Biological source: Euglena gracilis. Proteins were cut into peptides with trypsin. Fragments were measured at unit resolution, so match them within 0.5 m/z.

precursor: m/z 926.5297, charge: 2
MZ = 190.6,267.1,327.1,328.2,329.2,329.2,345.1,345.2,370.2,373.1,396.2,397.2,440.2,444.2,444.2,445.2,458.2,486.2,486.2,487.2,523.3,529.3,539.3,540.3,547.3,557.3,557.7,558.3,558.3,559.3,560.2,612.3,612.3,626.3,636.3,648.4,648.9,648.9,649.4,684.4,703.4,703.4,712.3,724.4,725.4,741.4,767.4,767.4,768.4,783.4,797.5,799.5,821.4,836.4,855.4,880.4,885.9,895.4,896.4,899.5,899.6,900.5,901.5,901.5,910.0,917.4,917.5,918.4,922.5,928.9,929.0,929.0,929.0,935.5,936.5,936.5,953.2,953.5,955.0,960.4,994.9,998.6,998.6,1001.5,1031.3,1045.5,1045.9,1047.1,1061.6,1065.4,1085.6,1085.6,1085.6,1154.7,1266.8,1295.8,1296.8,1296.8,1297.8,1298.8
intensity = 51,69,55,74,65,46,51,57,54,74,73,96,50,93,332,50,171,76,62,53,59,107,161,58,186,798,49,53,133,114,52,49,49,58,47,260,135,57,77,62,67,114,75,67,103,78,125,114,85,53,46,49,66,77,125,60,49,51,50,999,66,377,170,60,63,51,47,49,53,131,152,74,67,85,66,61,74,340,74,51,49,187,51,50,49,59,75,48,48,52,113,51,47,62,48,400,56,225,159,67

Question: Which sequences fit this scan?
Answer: VIDTGAPLSVPVGVTTLGR
Probability: 0.99

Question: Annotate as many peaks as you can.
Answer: y3 at 345.2; a5 at 458.2; b5 at 486.2; a6 or y5-H2O at 529.3; b6-H2O at 539.3; y5 at 547.3; b6 at 557.3; a7 at 626.3; b7-H2O at 636.3; y13^2 at 648.4; y7 at 703.4; b8 at 767.4; b9-H2O at 836.4; y9 at 899.5; b10-H2O at 935.5; b10 at 953.5; y10 at 998.6; y11 at 1085.6; y13 at 1295.8; y13 M+1 at 1296.8

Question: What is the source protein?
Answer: ATP synthase subunit beta, chloroplastic (atpB, P31476), residues 80 to 98.

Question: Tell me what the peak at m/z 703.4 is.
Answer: At m/z 703.4: y7, corresponding to the last 7 residues (GVTTLGR), charge 1+.

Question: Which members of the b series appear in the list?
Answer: b5, b6, b8 and b10.